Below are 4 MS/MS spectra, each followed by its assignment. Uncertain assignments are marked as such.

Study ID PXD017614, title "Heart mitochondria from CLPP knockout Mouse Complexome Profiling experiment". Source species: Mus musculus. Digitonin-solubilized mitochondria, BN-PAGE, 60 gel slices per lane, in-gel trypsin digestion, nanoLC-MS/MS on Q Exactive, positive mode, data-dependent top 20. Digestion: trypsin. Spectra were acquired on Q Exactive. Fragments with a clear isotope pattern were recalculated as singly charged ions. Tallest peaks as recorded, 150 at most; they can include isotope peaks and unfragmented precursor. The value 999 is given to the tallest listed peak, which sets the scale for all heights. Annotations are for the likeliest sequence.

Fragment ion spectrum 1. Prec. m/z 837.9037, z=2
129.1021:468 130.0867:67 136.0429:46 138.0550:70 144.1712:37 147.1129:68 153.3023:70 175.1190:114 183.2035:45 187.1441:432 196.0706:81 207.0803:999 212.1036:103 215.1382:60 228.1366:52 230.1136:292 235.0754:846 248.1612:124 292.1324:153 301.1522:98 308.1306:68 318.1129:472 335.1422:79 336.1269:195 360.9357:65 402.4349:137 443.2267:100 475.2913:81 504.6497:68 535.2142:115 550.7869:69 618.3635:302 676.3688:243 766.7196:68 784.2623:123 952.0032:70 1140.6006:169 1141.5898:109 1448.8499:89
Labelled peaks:
y1+ +K 147.1129
y2+ +T 248.1612
y4+ +NI 475.2913
y6+ +SN 676.3688
y10+ 1140.6006
b2+ +M(diox)A 235.0754
b3+ +T 336.1269
b5+ +QA 535.2142
y1-H2O+ 129.1021
y1-NH3+ 130.0867
b3-H2O+ 318.1129
a1+ 136.0429
a2+ 207.0803
a3+ 308.1306
internal-TL-CO 187.1441
internal-TQ-H2O 212.1036
internal-TL 215.1382
internal-NI 228.1366
internal-TQ 230.1136
internal-ATQ 301.1522
internal-NNIT 443.2267
Peptide: M(diox)ATQASTLYSNNITK
Probability correct: 0.85
Matched intensity: 74%
Protein's organism: Mus musculus
Order not fixed by the main ion series: M1-A2, Q4-A5, S6-Y9, S10-N11, N12-I13

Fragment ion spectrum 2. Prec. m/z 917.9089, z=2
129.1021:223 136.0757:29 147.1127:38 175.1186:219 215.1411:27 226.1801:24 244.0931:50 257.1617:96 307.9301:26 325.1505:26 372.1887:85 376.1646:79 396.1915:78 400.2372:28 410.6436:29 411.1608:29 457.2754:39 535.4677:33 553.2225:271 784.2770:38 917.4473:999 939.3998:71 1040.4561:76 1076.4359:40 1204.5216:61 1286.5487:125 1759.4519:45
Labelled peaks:
y1+ +R 175.1186
y3+ +C(cam)W(diox) 553.2225
y7+ 939.3998
y8+ +T 1040.4561
b3+ +KGA 257.1617
b4+ +D 372.1887
y2-NH3+ 376.1646
y10-CH4SO+ 1286.5487
internal-TL 215.1411
internal-GAD 244.0931
immonium Y 136.0757
Peptide: KGADIM(ox)YTGTLDC(cam)W(diox)R
Probability correct: 0.40

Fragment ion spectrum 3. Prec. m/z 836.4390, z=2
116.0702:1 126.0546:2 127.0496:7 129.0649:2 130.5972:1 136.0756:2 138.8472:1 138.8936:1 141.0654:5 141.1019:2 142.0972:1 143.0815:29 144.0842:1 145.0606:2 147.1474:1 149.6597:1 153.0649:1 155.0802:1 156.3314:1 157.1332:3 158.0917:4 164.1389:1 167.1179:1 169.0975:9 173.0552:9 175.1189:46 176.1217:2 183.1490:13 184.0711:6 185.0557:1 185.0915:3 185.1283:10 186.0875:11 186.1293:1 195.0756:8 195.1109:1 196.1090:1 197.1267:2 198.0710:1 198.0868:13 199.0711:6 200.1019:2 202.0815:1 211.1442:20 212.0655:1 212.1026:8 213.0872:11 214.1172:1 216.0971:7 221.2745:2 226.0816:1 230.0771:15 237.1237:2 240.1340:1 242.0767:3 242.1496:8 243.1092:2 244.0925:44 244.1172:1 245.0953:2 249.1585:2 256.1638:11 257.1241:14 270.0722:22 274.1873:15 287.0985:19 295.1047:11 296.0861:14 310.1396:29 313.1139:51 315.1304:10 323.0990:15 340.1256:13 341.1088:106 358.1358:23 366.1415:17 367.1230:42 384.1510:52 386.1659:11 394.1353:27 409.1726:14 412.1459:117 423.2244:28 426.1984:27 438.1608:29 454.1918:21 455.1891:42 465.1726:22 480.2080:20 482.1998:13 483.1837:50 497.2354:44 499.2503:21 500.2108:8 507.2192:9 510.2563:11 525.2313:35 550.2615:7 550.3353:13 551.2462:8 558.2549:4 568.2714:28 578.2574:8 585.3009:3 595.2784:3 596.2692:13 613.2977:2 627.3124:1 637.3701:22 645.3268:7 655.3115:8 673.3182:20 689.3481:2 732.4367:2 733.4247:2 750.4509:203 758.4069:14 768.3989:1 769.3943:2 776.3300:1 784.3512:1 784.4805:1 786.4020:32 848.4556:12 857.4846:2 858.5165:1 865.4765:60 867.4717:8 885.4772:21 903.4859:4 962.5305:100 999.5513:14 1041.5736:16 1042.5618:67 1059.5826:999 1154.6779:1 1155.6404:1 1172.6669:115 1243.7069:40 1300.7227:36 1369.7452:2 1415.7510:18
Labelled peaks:
y1+ +R 175.1189
y2+ +V 274.1873
y4+ +YI 550.3353
y5+ +S 637.3701
y6+ +L 750.4509
y7+ +D 865.4765
y8+ +P 962.5305
y9+ +P 1059.5826
y10+ +L 1172.6669
y11+ +A 1243.7069
y12+ +G 1300.7227
y13+ +N(deam) 1415.7510
b2+ +AA 143.0815
b3+ +N 257.1241
b6+ +N(deam)GA 500.2108
b7+ +L 613.2977
y1-NH3+ 158.0917
y6-H2O+ 732.4367
y6-NH3+ 733.4247
y7-NH3+ 848.4556
y9-H2O+ 1041.5736
y9-NH3+ 1042.5618
y10-NH3+ 1155.6404
b5-NH3+ 412.1459
b6-H2O+ 482.1998
b6-NH3+ 483.1837
b7-H2O+ 595.2784
b7-NH3+ 596.2692
a7+ 585.3009
internal-GA 129.0649
internal-N(deam)G-CO 145.0606
internal-AL-CO 157.1332
internal-PP-CO 167.1179
internal-N(deam)G 173.0552
internal-LP-CO 183.1490
internal-PD-CO 185.0915
internal-AL 185.1283
internal-AN 186.0875
internal-PP 195.1109
internal-NN(deam)-CO 202.0815
internal-LP 211.1442
internal-PD 213.0872
internal-NN(deam) 230.0771
internal-GAL 242.1496
internal-N(deam)GA 244.0925
internal-NN(deam)G 287.0985
internal-PPD 310.1396
internal-ANN(deam)G 358.1358
internal-LPPD 423.2244
internal-PPDLS 510.2563
internal-PPDLSY 673.3182
internal-PDLSYI 689.3481
immonium Y 136.0756
b2+ M+1 144.0842
y1+ M+1 176.1217
internal-AL M+1 186.1293
internal-N(deam)GA M+1 245.0953
Peptide: AANN(deam)GALPPDLSYIVR
Probability correct: 0.98
Matched intensity: 70%
Protein's organism: Mus musculus
Order not fixed by the main ion series: Y13-I14

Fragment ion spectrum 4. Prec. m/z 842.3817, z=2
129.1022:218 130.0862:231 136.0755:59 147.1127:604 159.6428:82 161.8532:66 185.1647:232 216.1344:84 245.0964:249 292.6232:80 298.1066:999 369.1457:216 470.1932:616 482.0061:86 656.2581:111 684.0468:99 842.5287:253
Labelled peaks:
y1+ +K 147.1127
y2+ +C(triox) 298.1066
y3+ +A 369.1457
y4+ +T 470.1932
y6+ +GE 656.2581
y1-H2O+ 129.1022
y1-NH3+ 130.0862
a2+ 185.1647
internal-PM(ox) 245.0964
Peptide: VLPM(ox)NTGVEAGETAC(triox)K
Probability correct: 0.30